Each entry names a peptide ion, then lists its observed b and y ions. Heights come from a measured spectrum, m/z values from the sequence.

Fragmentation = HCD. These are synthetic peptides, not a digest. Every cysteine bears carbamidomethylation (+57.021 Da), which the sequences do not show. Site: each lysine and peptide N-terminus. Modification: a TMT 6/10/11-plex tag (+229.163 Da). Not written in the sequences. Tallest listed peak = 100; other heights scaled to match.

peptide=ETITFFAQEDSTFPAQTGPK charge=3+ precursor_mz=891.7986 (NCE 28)
- 376.276 ... 5 [y1]
- 380.232 ... 2 [y5^2+]
- 460.260 ... 2 [b2]
- 464.277 ... 37 [y7^2+]
- 473.328 ... 18 [y2]
- 530.350 ... 28 [y3]
- 537.811 ... 15 [y8^2+]
- 573.345 ... 9 [b3]
- 631.398 ... 24 [y4]
- 674.392 ... 12 [b4]
- 759.456 ... 6 [y5]
- 821.461 ... 28 [b5]
- 830.493 ... 7 [y6]
- 927.546 ... 100 [y7]
- 968.529 ... 29 [b6]
- 1039.566 ... 24 [b7]
- 1074.615 ... 10 [y8]
- 1167.625 ... 13 [b8]
- 1175.662 ... 4 [y9]
- 1262.694 ... 2 [y10]
- 1296.667 ... 4 [b9]
- 1377.721 ... 3 [y11]
- 1411.694 ... 6 [b10]
- 1498.726 ... 2 [b11]
- 1599.774 ... 3 [b12]
- 1746.842 ... 4 [b13]

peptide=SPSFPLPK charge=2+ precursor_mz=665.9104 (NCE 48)
- 317.202 ... 55 [b1]
- 376.276 ... 23 [y1]
- 414.255 ... 2 [b2]
- 473.328 ... 100 [y2]
- 501.287 ... 23 [b3]
- 586.413 ... 4 [y3]
- 648.355 ... 15 [b4]
- 683.465 ... 9 [y4]
- 745.408 ... 2 [b5]
- 858.492 ... 1 [b6]

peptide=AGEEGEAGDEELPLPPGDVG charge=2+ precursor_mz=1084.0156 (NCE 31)
- 444.209 ... 10 [y5]
- 487.271 ... 2 [b3]
- 541.262 ... 100 [y6]
- 616.314 ... 4 [b4]
- 751.398 ... 3 [y8]
- 802.378 ... 5 [b6]
- 873.415 ... 4 [b7]
- 930.437 ... 2 [b8]
- 1045.464 ... 9 [b9]
- 1174.506 ... 3 [b10]
- 1303.549 ... 14 [b11]
- 1416.633 ... 17 [b12]
- 1513.686 ... 5 [b13]
- 1626.770 ... 13 [b14]

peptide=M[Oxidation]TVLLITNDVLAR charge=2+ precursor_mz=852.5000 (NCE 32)
- 175.119 ... 41 [y1]
- 246.156 ... 6 [y2]
- 359.240 ... 9 [y3]
- 377.206 ... 31 [b1]
- 458.309 ... 100 [y4]
- 478.253 ... 16 [b2]
- 573.336 ... 6 [y5]
- 577.322 ... 23 [b3]
- 687.378 ... 31 [y6]
- 690.406 ... 28 [b4]
- 788.426 ... 35 [y7]
- 803.490 ... 32 [b5]
- 901.510 ... 40 [y8]
- 916.574 ... 27 [b6]
- 1014.594 ... 40 [y9]
- 1017.622 ... 6 [b7]
- 1127.678 ... 49 [y10]
- 1226.747 ... 54 [y11]
- 1246.691 ... 20 [b9]
- 1327.794 ... 59 [y12]
- 1458.844 ... 4 [b11]
- 1529.881 ... 10 [b12]

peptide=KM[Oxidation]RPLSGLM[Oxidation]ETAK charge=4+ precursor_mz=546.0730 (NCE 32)
- 224.160 ... 4 [y2^2+]
- 274.684 ... 7 [y3^2+]
- 376.276 ... 58 [y1]
- 412.723 ... 6 [y5^2+]
- 415.590 ... 3 [b7^3+]
- 447.313 ... 100 [y2]
- 453.285 ... 16 [b8^3+]
- 502.296 ... 67 [b9^3+]
- 545.310 ... 82 [b10^3+]
- 548.361 ... 62 [y3]
- 578.993 ... 27 [b11^3+]
- 602.672 ... 4 [b12^3+]
- 622.881 ... 8 [b7^2+]
- 677.403 ... 39 [y4]
- 679.423 ... 40 [b8^2+]
- 752.941 ... 16 [b9^2+]
- 817.462 ... 16 [b10^2+]
- 824.439 ... 2 [y5]
- 867.986 ... 1 [b11^2+]

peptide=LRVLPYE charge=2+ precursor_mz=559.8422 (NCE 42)
- 148.060 ... 31 [y1]
- 311.124 ... 92 [y2]
- 343.254 ... 33 [b1]
- 356.258 ... 56 [b4^2+]
- 404.784 ... 100 [b5^2+]
- 408.177 ... 82 [y3]
- 486.316 ... 18 [b6^2+]
- 499.355 ... 46 [b2]
- 521.261 ... 13 [y4]
- 598.424 ... 28 [b3]
- 711.508 ... 28 [b4]
- 776.430 ... 8 [y6]